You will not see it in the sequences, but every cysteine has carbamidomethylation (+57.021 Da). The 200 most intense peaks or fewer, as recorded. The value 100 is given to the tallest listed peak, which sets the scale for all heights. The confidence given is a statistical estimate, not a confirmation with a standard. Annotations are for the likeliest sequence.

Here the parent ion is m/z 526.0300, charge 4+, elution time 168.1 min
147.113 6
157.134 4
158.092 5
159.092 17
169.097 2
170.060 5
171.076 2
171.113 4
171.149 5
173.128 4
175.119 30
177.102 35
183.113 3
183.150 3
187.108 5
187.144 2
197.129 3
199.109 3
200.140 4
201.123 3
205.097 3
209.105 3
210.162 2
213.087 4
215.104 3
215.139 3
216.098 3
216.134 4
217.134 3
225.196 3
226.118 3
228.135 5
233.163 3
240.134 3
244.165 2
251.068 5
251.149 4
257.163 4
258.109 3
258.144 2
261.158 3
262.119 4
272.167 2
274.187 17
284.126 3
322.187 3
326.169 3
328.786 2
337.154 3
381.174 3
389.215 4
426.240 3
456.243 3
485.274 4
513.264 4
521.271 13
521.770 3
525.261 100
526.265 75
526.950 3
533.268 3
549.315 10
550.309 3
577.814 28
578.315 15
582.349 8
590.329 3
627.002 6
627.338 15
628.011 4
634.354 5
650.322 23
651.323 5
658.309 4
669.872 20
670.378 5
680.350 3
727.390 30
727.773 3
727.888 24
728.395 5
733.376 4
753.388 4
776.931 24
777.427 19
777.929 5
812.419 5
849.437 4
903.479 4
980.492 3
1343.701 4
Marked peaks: {"175.119": "y1 +R", "658.309": "y5", "521.271": "y8^2 +NRI", "577.814": "y9^2 +L", "634.354": "y10^2 +I", "669.872": "y11^2 +A", "727.390": "y12^2 +D", "776.931": "y13^2 +V", "205.097": "b2 +GF", "158.092": "y1-NH3", "753.388": "y6-H2O", "177.102": "a2", "173.128": "int. IS-CO", "183.113": "int. IS-H2O", "187.108": "int. VD-CO", "200.140": "int. LN-CO", "201.123": "int. IS", "215.104": "int. VD", "216.098": "int. SQ", "216.134": "int. SK", "228.135": "int. LN", "521.770": "y8^2 13C", "578.315": "y9^2 13C", "670.378": "y11^2 13C", "727.888": "y12^2 13C", "728.395": "y12^2 13C2", "777.427": "y13^2 13C", "777.929": "y13^2 13C2"}
Possible identities:
  GFESKVDAILNRISQMHR, probability 99%
Mass error: +0.5 ppm | Matched intensity: 41% | Source protein: Collagen alpha-3(VI) chain (COL6A3, P12111) | Position in protein: 1857-1874 | Species: Homo sapiens | Measured neutral mass: 2100.091 Da

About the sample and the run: The sample originates from Homo sapiens. Experimental condition: material: colon mucosa biopsy (sigmoid); clinical group: ulcerative colitis (non-inflamed tissue); method: nanoLC C18, Q Exactive Plus, positive DDA, label-free. Enzyme: trypsin. Fragmentation used: HCD.